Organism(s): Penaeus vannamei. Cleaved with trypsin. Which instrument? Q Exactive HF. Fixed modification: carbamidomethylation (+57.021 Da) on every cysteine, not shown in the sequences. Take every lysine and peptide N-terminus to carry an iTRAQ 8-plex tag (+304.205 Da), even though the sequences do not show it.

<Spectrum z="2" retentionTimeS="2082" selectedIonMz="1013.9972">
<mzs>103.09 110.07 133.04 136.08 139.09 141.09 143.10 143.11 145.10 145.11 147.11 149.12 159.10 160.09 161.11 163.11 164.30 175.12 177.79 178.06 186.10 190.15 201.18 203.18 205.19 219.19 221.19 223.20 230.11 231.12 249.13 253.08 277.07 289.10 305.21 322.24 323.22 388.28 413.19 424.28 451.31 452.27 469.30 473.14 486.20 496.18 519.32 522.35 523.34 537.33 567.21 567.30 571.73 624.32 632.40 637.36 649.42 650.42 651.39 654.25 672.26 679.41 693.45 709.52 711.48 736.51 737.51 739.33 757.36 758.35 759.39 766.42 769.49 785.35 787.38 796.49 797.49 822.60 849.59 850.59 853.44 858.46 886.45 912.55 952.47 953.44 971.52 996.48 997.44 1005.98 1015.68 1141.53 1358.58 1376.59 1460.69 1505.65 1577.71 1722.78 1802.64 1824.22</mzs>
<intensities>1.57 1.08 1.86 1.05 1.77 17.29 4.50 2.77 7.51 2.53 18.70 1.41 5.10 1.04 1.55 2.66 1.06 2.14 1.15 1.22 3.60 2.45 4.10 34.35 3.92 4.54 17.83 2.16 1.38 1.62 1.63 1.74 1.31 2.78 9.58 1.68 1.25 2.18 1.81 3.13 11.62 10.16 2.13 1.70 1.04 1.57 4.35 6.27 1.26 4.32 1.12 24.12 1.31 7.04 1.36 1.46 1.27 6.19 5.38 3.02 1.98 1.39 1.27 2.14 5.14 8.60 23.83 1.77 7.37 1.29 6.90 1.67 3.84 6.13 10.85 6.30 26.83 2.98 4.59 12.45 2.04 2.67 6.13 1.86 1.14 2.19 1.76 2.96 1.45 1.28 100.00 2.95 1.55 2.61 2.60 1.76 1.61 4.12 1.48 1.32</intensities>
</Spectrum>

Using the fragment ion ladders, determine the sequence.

The precursor appears at m/z 1013.9972 with charge 2+; its neutral mass is 2025.980 Da.

y-ion series, C-terminus onward, starting at 19.018 (water plus a proton):
y1 451.31: +432.29 = K(+304.21)
y2 522.35: +71.04 = A
y3 651.39: +129.04 = E
y4 766.42: +115.03 = D
y5 853.44: +87.02 = S
y7 1141.53: +288.09 = a gap consistent with C(+57.02) + Q
y ion 1460.69: +319.16 = a gap consistent with R + Y
Remaining mass between the last y ion and MH+: 566.30 = a gap consistent with D + F, or M + M, after taking off the terminal +304.21

b series, N-terminal end first, starting from the mass of a proton (1.007):
b1 452.27: +451.26 = F with the terminal +304.21
b2 567.30: +115.03 = D
b3 624.32: +57.02 = G
b4 787.38: +163.06 = Y
b5 886.45: +99.07 = V
b ion 1376.59: +490.14 = a gap of unknown composition
b ion 1505.65: +129.06 = E
Last b ion to whole peptide (MH+, less water): 503.33 = a gap consistent with A + K(+304.21)

Sequence with mass gaps: FDGYV[288.09]SDEAK.

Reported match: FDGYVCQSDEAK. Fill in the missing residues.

288.09 Da is C(cam)Q, whose residues add up to 288.089.
Total: 2025.993 Da calculated, 2025.980 Da from the precursor.

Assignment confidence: 99%
Peak assignments:
133.04 → imm(C(cam))
136.08 → imm(Y)
305.21 → intact tag
424.28 → a1
451.31 → y1
452.27 → b1
522.35 → y2
567.30 → b2
624.32 → b3
651.39 → y3
759.39 → a4
766.42 → y4
787.38 → b4
853.44 → y5
858.46 → a5
886.45 → b5
1141.53 → y7
1358.58 → b9-H2O
1376.59 → b9
1460.69 → y10
1505.65 → b10